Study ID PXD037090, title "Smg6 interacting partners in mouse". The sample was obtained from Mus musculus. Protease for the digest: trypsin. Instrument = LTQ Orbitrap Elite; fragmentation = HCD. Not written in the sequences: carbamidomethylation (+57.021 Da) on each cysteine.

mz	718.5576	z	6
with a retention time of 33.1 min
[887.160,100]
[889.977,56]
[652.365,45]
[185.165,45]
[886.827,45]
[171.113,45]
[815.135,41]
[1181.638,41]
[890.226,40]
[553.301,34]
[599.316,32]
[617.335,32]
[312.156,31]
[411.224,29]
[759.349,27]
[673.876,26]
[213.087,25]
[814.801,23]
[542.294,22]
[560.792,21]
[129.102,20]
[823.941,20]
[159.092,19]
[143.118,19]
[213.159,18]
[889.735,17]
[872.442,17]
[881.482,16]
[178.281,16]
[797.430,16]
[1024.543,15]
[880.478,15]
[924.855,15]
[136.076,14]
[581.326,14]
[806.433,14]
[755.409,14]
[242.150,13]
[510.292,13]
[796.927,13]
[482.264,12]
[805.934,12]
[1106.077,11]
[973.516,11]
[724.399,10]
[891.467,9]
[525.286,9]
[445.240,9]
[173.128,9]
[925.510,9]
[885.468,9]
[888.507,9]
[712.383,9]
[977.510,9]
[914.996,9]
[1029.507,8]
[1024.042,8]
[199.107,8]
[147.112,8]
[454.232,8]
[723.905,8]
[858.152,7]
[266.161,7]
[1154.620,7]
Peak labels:
y1 +K	147.11
y5	445.24
y6 +P	542.29
y7 +G	599.32
y8 +C	759.35
y9 +L	872.44
y12 +PLV	1181.64
y14 2+ +HK	723.91
y16 2+ +AE	823.94
y17 2+ +L	880.48
y18 2+ +W	973.52
y19 2+ +T	1024.04
b2 +VA	171.11
b3 +A	242.15
b5 +PD	454.23
b6 +V	553.30
b7 +V	652.37
y1-H2O	129.10
b17-H2O 2+	891.47
a2	143.12
internal-PDV	312.16
internal-PDVV	411.22
internal-PDVVV	510.29
immonium Y	136.08
immonium W	159.09
y19 2+ isotope	1024.54
Ranking: {"VAAPDVVVPTLDTVRHEALLYTWLAEHKPLVLCGPPGSGK": 0.90}
Modifications: only the fixed ones
Theoretical neutral mass: 4305.2984 Da
Precursor mass error: +0.8 ppm
Explained intensity: 41%
Protein: Cytoplasmic dynein 1 heavy chain 1 (Dync1h1, Q9JHU4)
Observed mass: 4305.302 Da